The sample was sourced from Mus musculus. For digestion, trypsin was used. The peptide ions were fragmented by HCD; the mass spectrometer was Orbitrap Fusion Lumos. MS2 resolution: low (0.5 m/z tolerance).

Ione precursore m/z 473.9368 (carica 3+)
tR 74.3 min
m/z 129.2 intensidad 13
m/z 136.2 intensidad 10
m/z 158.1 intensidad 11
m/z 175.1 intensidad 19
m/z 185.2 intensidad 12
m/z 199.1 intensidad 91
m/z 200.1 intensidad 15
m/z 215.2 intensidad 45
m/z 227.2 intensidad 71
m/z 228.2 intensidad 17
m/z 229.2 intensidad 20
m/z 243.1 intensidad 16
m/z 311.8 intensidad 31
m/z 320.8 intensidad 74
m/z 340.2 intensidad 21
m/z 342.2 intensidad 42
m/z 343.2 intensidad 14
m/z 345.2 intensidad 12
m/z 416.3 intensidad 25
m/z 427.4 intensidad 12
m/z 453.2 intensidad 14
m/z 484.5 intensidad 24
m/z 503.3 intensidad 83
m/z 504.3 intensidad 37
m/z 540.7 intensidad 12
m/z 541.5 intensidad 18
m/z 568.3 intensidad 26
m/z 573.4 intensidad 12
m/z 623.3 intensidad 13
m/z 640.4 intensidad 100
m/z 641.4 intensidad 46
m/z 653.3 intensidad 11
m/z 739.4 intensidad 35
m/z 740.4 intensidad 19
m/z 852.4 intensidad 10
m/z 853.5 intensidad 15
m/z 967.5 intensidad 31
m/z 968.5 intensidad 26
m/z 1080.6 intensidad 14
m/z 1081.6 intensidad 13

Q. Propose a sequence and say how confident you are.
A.
1. DIKASNILINYR [99%]

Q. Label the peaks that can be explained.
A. 175.1 -> y1, 453.2 -> y7++, 653.3 -> y11++, 229.2 -> b2, 623.3 -> b11++, 158.1 -> y1-NH3, 340.2 -> b3-NH3 or y5++, 136.2 -> Y immonium

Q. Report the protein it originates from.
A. non-specific serine/threonine protein kinase (Gm6176, J3QK59), residues 146 to 157.

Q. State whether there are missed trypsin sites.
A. Yes: after K3 (1 in all).